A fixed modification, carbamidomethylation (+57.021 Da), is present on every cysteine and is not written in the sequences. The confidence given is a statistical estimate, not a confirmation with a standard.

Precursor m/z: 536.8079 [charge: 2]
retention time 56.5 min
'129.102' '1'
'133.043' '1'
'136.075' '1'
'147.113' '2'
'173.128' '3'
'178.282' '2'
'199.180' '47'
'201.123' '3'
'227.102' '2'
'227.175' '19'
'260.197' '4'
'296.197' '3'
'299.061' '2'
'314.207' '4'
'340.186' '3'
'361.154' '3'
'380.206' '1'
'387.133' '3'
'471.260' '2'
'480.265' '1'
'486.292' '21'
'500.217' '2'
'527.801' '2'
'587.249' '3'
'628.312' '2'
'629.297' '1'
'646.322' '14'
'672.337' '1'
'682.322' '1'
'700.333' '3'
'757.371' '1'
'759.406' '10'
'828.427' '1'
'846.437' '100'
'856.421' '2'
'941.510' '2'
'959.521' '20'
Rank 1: ILSLCPEIK [confident, 99%]
Modifications: only the fixed ones | Chemical formula: C48H85N11O14S | Precursor mass error: +1.3 ppm | Explained intensity: 95% | Bond coverage: 7 of 8 | Species: Homo sapiens | Order not shown by the fragments: P6-E7
Assignments:
129.102  y(1)-H2O
133.043  Imm-C(cam)
147.113  y(1)
173.128  internal LS-CO
199.180  a(2)
201.123  internal LS
227.102  internal PE
227.175  b(2)
260.197  y(2)
296.197  b(3)-H2O
314.207  b(3)
340.186  internal PEI
361.154  internal SLC
380.206  y(6)++
387.133  internal CPE
471.260  y(8)-H2O++
480.265  y(8)++
486.292  y(4)
500.217  internal LCPE
527.801  prec-H2O++
628.312  y(5)-H2O
629.297  y(5)-NH3
646.322  y(5)
759.406  y(6)
828.427  y(7)-H2O
846.437  y(7)
941.510  y(8)-H2O
959.521  y(8)

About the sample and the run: Organism of origin: Homo sapiens. Sample conditions: strain: U2OS; material: cells; genotype: overexpression of TMEM55B-GFP; extract: GFP immunoprecipitation, gel bands. Proteins were digested with trypsin. MS instrument: Orbitrap Fusion Lumos | fragmentation: HCD.